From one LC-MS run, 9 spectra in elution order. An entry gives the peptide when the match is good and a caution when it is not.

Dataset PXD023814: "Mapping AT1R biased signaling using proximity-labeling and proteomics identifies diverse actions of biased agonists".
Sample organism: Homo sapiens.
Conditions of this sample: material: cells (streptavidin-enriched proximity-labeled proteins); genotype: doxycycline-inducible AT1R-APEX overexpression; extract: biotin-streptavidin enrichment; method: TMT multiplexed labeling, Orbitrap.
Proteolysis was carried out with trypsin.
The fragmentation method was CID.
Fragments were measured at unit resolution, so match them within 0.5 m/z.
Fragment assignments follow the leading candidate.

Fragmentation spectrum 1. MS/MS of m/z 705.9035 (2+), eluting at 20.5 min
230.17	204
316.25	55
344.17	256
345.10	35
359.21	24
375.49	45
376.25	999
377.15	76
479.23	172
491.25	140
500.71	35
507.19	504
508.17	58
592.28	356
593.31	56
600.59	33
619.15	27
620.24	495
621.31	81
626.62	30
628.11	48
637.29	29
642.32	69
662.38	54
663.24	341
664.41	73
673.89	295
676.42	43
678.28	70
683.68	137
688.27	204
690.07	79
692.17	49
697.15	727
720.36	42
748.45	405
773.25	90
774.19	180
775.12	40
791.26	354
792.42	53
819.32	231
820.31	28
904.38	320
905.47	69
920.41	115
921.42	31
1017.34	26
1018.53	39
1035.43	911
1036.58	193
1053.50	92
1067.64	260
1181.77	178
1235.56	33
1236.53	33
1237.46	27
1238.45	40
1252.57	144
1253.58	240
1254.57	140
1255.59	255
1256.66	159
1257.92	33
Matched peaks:
- 316.25: a1
- 344.17: b1
- 359.21: y1-NH3
- 376.25: y1
- 377.15: y1 iso1
- 479.23: a2
- 491.25: y2
- 507.19: b2
- 508.17: b2 iso1
- 592.28: y3 or a3
- 620.24: b3
- 621.31: b3 iso1
- 663.24: y4
- 664.41: y4 iso1
- 697.15: precursor-H2O++
- 720.36: a4
- 748.45: b4
- 773.25: y5-H2O
- 774.19: y5-NH3
- 775.12: y5-NH3 iso1
- 791.26: y5
- 792.42: y5 iso1
- 819.32: b5
- 820.31: b5 iso1
- 904.38: y6
- 905.47: y6 iso1
- 920.41: b6
- 921.42: b6 iso1
- 1017.34: b7-H2O
- 1018.53: b7-NH3
- 1035.43: b7
- 1036.58: b7 iso1
- 1067.64: y7
Proposed peptide: [TMT6plex]-NYIQATDK[TMT6plex] - 0.99
Theoretical neutral mass: 1409.7920 Da
Error: +0.3 ppm
Species: Homo sapiens
Observed mass: 1409.792 Da
Termini: one end was not made by the enzyme

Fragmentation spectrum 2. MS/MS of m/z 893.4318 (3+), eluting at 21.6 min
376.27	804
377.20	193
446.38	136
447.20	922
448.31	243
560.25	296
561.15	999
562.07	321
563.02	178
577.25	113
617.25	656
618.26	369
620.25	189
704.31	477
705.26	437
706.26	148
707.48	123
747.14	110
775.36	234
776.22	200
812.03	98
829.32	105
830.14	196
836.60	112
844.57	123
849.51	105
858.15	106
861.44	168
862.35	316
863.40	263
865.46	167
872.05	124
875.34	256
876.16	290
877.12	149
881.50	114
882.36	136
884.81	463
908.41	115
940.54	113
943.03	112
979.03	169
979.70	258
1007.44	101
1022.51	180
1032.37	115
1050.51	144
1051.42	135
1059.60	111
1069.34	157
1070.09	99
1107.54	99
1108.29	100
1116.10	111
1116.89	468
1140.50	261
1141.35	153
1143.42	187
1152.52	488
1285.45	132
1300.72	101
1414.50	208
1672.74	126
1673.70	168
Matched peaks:
- 376.27: y1
- 377.20: y1 iso1
- 447.20: y2
- 448.31: y2 iso1
- 560.25: y3
- 561.15: b3
- 562.07: b3 iso1
- 617.25: y4
- 704.31: y5
- 775.36: y6
- 836.60: b14++
- 862.35: y7
- 908.41: b16++
- 943.03: b17-H2O++
- 1059.60: b20++
- 1069.34: b8
- 1116.10: b21++
- 1116.89: y21++
- 1140.50: b9
- 1141.35: b9 iso1
Proposed peptide: [TMT6plex]-SEDPPGQEAGSEEEGSSASGLAK[TMT6plex] selected as M+1 - 0.85 or something else - 0.15
Theoretical neutral mass: 2676.2768 Da
Species: Homo sapiens
Observed mass: 2677.274 Da (M+1 peak)

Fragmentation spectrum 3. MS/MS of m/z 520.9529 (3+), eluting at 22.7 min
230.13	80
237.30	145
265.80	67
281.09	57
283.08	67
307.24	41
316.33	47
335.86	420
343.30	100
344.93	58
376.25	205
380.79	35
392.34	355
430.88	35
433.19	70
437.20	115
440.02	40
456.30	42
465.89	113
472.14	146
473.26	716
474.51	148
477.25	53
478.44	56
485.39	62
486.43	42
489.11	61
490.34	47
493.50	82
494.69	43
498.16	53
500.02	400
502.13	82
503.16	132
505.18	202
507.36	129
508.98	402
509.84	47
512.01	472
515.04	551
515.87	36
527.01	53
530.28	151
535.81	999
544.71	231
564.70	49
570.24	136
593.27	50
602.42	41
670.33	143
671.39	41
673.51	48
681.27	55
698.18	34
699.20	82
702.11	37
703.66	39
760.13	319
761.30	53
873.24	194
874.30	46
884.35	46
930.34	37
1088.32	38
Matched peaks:
- 237.30: y2++
- 265.80: y3++
- 316.33: y4++
- 335.86: y5-H2O++
- 344.93: y5++
- 376.25: y1
- 380.79: b5++
- 392.34: y6-H2O++
- 437.20: b6++
- 465.89: b7++
- 473.26: y2
- 507.36: b8-H2O++
- 508.98: y8++
- 515.04: precursor-H2O+++
- 530.28: y3
- 535.81: b9-H2O++
- 544.71: b9++
- 593.27: b10++
- 670.33: y5-H2O
- 671.39: y5-H2O iso1
- 760.13: b5
- 761.30: b5 iso1
- 873.24: b6
- 874.30: b6 iso1
- 930.34: b7
- 1088.32: b9
Proposed peptide: [TMT6plex]-PGC[Carbamidomethyl]TDLGTGPK[TMT6plex] - 0.99
Theoretical neutral mass: 1559.8383 Da
Error: -0.9 ppm
Species: Homo sapiens
Observed mass: 1559.837 Da

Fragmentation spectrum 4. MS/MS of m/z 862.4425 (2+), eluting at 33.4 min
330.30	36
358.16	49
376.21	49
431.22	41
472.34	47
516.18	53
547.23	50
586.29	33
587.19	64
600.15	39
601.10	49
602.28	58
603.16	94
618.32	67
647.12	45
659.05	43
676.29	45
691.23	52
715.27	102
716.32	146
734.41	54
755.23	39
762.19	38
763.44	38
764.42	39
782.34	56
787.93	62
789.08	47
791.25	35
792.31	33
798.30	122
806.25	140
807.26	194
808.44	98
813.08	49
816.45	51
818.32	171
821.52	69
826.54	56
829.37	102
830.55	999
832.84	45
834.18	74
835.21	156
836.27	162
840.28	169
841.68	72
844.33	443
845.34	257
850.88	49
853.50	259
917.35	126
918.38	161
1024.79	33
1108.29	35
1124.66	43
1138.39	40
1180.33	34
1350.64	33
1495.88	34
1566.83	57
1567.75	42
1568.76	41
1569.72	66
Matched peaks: none made
Proposed peptide: no confident match
Observed mass: 1722.870 Da

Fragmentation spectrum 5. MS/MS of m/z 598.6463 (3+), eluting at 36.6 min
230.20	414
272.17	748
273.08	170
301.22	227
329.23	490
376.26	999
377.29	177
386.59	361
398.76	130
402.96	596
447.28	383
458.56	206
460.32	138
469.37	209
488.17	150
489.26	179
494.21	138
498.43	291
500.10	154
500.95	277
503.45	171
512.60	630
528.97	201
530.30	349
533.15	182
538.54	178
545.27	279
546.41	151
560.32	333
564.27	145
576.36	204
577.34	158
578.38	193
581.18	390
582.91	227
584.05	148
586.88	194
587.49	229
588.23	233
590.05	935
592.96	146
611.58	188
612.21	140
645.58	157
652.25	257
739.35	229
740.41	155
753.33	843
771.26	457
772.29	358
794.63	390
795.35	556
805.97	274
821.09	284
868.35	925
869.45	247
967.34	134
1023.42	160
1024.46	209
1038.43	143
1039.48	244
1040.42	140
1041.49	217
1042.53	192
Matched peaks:
- 272.17: y2
- 458.56: y9++
- 488.17: y4
- 503.45: b9-H2O++ or a3
- 512.60: b9++
- 560.32: y11++
- 587.49: y5
- 588.23: b4
- 592.96: precursor-H2O+++
- 771.26: y7
- 1023.42: b9
Proposed peptide: [TMT6plex]-TSLGSGFGSPSVTDPR - 0.60 or something else - 0.40
Observed mass: 1792.917 Da

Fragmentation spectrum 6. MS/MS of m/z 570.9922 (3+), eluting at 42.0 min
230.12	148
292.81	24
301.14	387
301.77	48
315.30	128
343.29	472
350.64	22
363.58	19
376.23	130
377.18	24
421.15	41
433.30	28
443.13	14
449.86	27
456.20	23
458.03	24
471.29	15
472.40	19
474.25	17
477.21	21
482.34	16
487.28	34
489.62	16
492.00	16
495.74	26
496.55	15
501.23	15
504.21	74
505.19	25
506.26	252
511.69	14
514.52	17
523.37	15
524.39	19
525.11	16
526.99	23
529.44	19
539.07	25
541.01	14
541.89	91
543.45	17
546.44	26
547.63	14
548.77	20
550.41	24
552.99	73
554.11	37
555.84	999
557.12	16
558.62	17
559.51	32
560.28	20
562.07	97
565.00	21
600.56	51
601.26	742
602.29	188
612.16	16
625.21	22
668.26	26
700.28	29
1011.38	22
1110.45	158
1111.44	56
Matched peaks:
- 301.14: y3++
- 315.30: a1
- 343.29: b1
- 350.64: y4++
- 376.23: y1
- 377.18: y1 iso1
- 421.15: b5++
- 487.28: y2-NH3
- 504.21: y2
- 505.19: y2 iso1
- 506.26: b7++
- 541.89: y8-H2O++
- 555.84: b8++
- 601.26: y3
- 602.29: y3 iso1
- 668.26: b10++
- 700.28: y4
- 1011.38: b7
- 1110.45: b8
- 1111.44: b8 iso1
Proposed peptide: [TMT6plex]-LHMDN[Deamidated]GLVPQK[TMT6plex] - 0.95
Theoretical neutral mass: 1709.9540 Da
Error: +0.4 ppm
Species: Homo sapiens
Observed mass: 1709.955 Da

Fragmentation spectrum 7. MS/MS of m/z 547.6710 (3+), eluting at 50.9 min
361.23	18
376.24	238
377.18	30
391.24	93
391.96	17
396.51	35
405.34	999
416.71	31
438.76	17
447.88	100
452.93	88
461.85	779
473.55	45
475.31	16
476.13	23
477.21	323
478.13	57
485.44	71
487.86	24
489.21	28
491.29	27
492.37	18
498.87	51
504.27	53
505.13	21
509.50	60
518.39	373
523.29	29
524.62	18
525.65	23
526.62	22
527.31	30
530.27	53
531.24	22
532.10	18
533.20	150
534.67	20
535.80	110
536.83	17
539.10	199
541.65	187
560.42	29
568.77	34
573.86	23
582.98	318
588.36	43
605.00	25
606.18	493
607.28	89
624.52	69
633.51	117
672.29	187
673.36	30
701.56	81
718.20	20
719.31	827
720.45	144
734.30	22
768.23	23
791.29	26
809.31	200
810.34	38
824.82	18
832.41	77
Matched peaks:
- 376.24: y1
- 377.18: y1 iso1
- 405.34: b5++
- 416.71: y5++
- 452.93: b6-H2O++
- 461.85: b6++
- 477.21: y2
- 478.13: y2 iso1
- 518.39: b7++
- 541.65: precursor-H2O+++
- 582.98: b8++
- 606.18: y3
- 607.28: y3 iso1
- 633.51: b9++
- 672.29: b4
- 673.36: b4 iso1
- 719.31: y4
- 720.45: y4 iso1
- 809.31: b5
- 810.34: b5 iso1
- 832.41: y5
Proposed peptide: [TMT6plex]-ILTDHILETK[TMT6plex] - 0.99
Theoretical neutral mass: 1639.9915 Da
Error: -0.2 ppm
Observed mass: 1639.991 Da
Termini: one end was not made by the enzyme

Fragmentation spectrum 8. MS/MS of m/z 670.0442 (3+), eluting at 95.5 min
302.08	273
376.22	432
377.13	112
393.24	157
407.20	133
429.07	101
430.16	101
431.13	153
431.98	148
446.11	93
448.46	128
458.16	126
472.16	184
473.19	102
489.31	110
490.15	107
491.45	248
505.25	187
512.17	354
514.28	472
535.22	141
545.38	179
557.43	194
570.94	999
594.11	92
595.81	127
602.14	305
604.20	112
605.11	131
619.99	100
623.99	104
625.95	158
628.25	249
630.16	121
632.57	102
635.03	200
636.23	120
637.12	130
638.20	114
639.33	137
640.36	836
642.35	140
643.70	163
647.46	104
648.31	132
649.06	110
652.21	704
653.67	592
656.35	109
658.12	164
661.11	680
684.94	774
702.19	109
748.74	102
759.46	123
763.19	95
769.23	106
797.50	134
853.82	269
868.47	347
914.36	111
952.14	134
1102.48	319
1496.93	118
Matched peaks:
- 302.08: y3
- 393.24: b1
- 512.17: y5
- 514.28: b7++
- 570.94: b8++
- 628.25: b9++
- 640.36: y6
- 656.35: a4
- 684.94: b10++
- 797.50: b12++
- 868.47: y8
- 914.36: b6
- 952.14: b15++
- 1496.93: b11
Proposed peptide: [TMT6plex]-YPPPTELLDLQPLPVS - 0.90
Theoretical neutral mass: 2007.1131 Da
Error: -1.2 ppm
Species: Homo sapiens
Observed mass: 2007.111 Da
Termini: one end was not made by the enzyme

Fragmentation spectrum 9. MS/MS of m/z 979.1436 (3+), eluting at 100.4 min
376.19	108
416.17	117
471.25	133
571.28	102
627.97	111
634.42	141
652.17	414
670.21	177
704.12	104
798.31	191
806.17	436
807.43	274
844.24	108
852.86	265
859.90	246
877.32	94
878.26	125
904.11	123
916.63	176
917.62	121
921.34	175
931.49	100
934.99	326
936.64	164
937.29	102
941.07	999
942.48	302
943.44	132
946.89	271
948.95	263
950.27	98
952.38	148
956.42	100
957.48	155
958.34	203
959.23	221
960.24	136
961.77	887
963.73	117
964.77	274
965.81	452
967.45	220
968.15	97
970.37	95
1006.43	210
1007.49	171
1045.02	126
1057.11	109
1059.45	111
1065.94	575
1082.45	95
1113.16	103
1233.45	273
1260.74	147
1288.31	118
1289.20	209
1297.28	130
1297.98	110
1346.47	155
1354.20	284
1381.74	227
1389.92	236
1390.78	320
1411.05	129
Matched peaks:
- 416.17: y4
- 471.25: b2
- 798.31: b12++
- 806.17: y7
- 877.32: b6
- 921.34: y8
- 965.81: y16++
- 1006.43: b7
- 1007.49: b7 iso1
- 1065.94: b16++
- 1233.45: y21++
- 1260.74: b19++
- 1297.28: y22++
Proposed peptide: [TMT6plex]-LQTGFTEPEVLQIFC[Carbamidomethyl]DTC[Carbamidomethyl]EAVAR with a sodium ion in place of a proton (+21.982 Da) (unlocalised) - 0.40 or something else - 0.60
Observed mass: 2934.409 Da